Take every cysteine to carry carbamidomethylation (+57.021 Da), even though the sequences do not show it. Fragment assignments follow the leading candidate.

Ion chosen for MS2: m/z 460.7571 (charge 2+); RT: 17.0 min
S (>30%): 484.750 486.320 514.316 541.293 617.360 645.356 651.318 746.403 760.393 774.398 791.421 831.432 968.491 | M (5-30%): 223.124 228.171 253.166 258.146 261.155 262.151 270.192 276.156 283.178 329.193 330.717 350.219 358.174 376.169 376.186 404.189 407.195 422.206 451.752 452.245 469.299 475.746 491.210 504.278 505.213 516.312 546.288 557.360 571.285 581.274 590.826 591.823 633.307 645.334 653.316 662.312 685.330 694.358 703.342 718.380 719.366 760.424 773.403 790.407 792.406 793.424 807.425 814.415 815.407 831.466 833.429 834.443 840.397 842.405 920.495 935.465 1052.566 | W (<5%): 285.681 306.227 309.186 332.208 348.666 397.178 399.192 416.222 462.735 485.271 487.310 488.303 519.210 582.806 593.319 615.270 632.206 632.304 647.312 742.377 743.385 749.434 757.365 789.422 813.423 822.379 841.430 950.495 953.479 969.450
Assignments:
617.360 a5
514.316 b4
746.403 a6
645.356 b5
774.398 b6
486.320 a4
651.318 y5
253.166 b2-NH3
350.219 b3-NH3
451.752 precursor-H2O++
258.146 y2-H2O
276.156 y2
376.169 int(PFM)
633.307 y5-H2O
270.192 b2
505.213 int(PFME)
807.425 y6
452.245 precursor-NH3++
407.195 y3
757.365 b6-NH3
First choice: LRPFMEK
Match confidence: probable
Calculated monoisotopic mass: 919.4950 Da | Precursor mass error: +5.1 ppm | Intensity explained: 46% | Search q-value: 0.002 | Order not fixed by the main ion series: P3-F4

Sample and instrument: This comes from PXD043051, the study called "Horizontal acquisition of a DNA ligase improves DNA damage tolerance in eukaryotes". Sample from Adineta vaga. The proteins had been digested by trypsin. Acquisition was done on timsTOF Pro.